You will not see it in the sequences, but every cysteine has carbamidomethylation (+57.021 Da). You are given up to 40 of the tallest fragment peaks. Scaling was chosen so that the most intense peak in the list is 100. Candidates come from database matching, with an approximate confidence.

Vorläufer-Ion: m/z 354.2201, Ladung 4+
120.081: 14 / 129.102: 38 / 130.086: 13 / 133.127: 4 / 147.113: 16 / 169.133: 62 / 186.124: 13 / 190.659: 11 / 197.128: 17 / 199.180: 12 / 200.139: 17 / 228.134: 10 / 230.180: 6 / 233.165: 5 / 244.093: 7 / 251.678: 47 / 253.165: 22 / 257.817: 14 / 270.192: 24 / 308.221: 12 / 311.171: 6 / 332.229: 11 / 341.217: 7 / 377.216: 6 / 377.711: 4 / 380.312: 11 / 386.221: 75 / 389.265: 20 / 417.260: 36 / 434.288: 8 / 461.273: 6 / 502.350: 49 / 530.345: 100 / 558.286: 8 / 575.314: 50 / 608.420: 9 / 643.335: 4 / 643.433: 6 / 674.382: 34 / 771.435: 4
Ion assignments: 120.081 is immonium F, 129.102 is y1-H2O, 130.086 is y1-NH3, 147.113 is y1, 169.133 is internal-PV-CO, 186.124 is internal-GK, 197.128 is internal-PV, 244.093 is internal-NE, 253.165 is b2-NH3, 257.817 is y7+++, 270.192 is b2, 311.171 is internal-PVN, 332.229 is y3, 377.216 is y7-H2O++, 377.711 is y7-NH3++, 386.221 is y7++, 389.265 is a3, 417.260 is b3, 461.273 is y4, 502.350 is a4, 530.345 is b4, 558.286 is y5-NH3, 575.314 is y5, 643.433 is b5, 674.382 is y6, 771.435 is y7
Potential peptides: {"LRFILPVNEGKK": "confident"}
PTMs: none; Elemental formula: C66H112N18O16; Monoisotopic mass: 1412.8504 Da; Precursor mass error: +0.7 ppm; Source protein: Ribosome maturation protein SBDS (SBDS, Q9Y3A5); Residues: 174-185; Taxon: Homo sapiens; Measured neutral mass: 1412.851 Da; Stretches of unproven order: L1-R2, G10-K11

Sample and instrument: Organism: Homo sapiens. Recorded for this sample: extract: whole proteome; method: triplex SILAC (light/medium/heavy), basic reversed-phase fractionation, Q Exactive; silac mix: light DMSO, medium lenalidomide 1 uM, heavy lenalidomide 10 uM; fraction: 01. Digestion enzyme: trypsin. Dissociation method: HCD.